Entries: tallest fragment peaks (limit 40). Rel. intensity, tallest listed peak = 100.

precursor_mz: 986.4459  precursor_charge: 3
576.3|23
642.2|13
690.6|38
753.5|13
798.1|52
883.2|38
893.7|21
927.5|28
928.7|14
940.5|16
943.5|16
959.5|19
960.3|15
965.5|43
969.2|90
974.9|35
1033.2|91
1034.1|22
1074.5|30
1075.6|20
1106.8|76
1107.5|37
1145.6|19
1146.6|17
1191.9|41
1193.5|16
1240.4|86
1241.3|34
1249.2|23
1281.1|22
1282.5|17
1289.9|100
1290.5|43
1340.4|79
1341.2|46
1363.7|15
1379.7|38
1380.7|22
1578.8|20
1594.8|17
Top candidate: MM(+15.99)TVN(-17.03)GLFGAGDAVGGTPHAFSSGSFTEGR
Est. probability: 45%
Not ruled out: M(+15.99)MTVN(-17.03)GLFGAGDAVGGTPHAFSSGSFTEGR, probability 25%
Measured neutral mass: 2956.316 Da
Peak assignments for the leading candidate:
576.3,b5
642.2,y12^2
690.6,y13^2
753.5,y7
798.1,y16^2
883.2,y18^2
927.5,y9
940.5,y19^2
969.2,y20^2
1033.2,y22^2
1074.5,y10
1075.6,y10+i
1106.8,y23^2
1145.6,y11
1146.6,y11+i
1191.9,y25^2
1193.5,b12
1240.4,y26^2
1282.5,y12
1289.9,y27^2
1340.4,y28^2
1363.7,b14 or b28^2
1379.7,y13
1380.7,y13+i
1578.8,b17
1594.8,y16

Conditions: Species listed for the study: Bathymodiolus thermophilus and Bathymodiolus azoricus. Recorded for this sample: material: gill tissue. Proteins were subjected to digestion with trypsin. Expect fragment mass errors of up to 0.5 m/z.